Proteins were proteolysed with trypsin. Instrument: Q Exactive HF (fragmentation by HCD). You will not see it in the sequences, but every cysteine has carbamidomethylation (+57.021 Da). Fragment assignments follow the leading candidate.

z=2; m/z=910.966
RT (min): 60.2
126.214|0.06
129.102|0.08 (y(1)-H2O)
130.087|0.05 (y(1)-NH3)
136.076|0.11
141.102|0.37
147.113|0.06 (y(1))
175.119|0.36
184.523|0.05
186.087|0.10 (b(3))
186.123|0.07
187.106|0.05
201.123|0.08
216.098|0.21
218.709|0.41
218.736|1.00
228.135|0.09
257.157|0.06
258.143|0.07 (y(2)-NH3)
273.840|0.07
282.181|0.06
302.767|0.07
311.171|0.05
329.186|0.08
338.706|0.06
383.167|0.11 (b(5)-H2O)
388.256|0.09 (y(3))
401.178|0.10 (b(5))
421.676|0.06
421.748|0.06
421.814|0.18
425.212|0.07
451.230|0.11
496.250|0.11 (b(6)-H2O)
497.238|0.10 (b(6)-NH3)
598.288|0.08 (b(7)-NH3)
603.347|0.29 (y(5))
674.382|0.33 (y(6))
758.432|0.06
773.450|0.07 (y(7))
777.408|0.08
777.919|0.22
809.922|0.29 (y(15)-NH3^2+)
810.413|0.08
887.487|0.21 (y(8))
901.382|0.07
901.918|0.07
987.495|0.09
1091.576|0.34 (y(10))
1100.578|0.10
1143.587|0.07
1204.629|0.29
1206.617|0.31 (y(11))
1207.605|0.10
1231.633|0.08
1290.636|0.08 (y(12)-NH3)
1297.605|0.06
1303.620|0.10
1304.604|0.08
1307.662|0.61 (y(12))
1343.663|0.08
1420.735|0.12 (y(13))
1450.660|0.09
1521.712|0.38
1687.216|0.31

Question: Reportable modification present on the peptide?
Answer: No, there is none to report.

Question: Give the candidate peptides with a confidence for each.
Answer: GGANTLTDGFNVASQLQK
ID confidence: 90%
Other possibilities: n/a

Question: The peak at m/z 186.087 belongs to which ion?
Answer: At m/z 186.087: b(3), corresponding to the first 3 residues (GGA), charge 1+.